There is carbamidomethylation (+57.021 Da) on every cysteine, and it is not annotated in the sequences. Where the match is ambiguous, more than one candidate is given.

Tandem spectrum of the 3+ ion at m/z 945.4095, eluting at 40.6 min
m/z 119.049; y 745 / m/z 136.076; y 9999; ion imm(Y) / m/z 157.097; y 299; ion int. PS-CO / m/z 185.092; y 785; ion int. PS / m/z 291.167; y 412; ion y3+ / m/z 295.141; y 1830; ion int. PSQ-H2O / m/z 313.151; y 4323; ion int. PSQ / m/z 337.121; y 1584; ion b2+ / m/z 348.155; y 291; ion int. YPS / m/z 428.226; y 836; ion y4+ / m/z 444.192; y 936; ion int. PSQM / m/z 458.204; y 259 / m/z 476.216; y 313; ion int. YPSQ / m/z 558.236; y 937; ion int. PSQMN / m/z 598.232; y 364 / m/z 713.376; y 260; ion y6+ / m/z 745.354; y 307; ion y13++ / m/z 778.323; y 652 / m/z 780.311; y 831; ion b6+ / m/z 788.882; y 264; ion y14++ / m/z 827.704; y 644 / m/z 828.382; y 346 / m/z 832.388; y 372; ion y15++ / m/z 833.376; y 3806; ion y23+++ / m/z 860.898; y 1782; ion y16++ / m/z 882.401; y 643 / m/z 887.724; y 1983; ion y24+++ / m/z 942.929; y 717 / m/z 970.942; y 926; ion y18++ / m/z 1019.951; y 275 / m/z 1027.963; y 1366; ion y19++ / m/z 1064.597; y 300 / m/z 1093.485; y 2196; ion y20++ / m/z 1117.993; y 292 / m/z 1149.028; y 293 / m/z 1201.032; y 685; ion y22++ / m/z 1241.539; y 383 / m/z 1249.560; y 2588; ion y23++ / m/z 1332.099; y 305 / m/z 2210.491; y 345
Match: [Acetyl]-MYPSQMNGYGSSPTFSQTDREHGSK
Confidence: 99%
Runners-up: none in contention
Modifications: acetylation on the N-terminus; Elemental formula: C119H176N34O43S2; Theoretical neutral mass: 2833.2072 Da; Precursor mass error: -0.2 ppm; Share of listed intensity explained: 86%; Bond coverage: 13 of 24; Neutral mass: 2833.207 Da; Stretches of unproven order: S4-Q5, G8-Y9, P13-D19, R20-E21, G23-K25

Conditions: The sample comes from Homo sapiens. Fragmentation was carried out by HCD.